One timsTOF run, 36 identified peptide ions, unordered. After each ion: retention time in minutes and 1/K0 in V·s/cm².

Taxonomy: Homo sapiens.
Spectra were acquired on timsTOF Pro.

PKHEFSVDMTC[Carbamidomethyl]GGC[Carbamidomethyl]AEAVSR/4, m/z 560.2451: 39.0 min, 1/K0 0.807
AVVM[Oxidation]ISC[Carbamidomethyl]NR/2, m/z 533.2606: 28.8 min, 1/K0 0.850
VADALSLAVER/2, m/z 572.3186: 53.4 min, 1/K0 0.874
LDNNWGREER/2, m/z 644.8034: 23.8 min, 1/K0 0.915
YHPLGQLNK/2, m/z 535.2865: 24.4 min, 1/K0 0.851
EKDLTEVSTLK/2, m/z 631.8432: 33.6 min, 1/K0 0.932
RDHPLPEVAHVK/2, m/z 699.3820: 21.9 min, 1/K0 0.960
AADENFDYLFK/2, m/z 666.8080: 67.8 min, 1/K0 0.956
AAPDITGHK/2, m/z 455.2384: 12.6 min, 1/K0 0.788
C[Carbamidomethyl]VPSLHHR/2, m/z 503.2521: 3.9 min, 1/K0 0.850
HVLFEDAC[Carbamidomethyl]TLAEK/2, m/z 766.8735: 51.0 min, 1/K0 1.042
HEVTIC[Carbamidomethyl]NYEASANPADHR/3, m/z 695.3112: 34.4 min, 1/K0 0.942
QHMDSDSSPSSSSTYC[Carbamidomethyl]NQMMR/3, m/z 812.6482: 33.2 min, 1/K0 0.892
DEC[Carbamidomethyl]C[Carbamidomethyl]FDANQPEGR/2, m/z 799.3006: 32.1 min, 1/K0 0.980
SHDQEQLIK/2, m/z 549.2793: 17.3 min, 1/K0 0.868
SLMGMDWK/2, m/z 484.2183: 57.7 min, 1/K0 0.812
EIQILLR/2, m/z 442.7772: 55.5 min, 1/K0 0.802
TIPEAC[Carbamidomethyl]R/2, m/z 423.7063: 18.5 min, 1/K0 0.771
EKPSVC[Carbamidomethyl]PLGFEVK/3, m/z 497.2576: 49.9 min, 1/K0 0.810
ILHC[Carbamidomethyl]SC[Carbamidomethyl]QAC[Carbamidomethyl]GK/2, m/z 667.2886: 12.6 min, 1/K0 0.960
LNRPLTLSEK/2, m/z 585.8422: 28.9 min, 1/K0 0.926
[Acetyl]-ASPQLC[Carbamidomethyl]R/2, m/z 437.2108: 32.1 min, 1/K0 0.780
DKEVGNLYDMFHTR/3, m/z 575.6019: 57.0 min, 1/K0 0.852
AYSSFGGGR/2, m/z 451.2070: 21.3 min, 1/K0 0.809
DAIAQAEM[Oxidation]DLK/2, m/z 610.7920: 52.6 min, 1/K0 0.941
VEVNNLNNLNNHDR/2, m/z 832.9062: 31.9 min, 1/K0 1.057
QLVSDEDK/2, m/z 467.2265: 17.0 min, 1/K0 0.816
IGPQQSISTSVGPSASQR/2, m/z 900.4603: 41.0 min, 1/K0 1.094
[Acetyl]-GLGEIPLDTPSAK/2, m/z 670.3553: 52.9 min, 1/K0 0.929
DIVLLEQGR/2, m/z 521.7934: 54.3 min, 1/K0 0.839
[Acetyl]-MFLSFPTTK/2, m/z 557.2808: 91.9 min, 1/K0 0.865
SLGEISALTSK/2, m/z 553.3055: 49.8 min, 1/K0 0.898
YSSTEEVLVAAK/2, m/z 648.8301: 42.2 min, 1/K0 0.943
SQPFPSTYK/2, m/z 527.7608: 33.2 min, 1/K0 0.851
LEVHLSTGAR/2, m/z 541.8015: 31.9 min, 1/K0 0.876
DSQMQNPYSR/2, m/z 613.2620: 27.1 min, 1/K0 0.890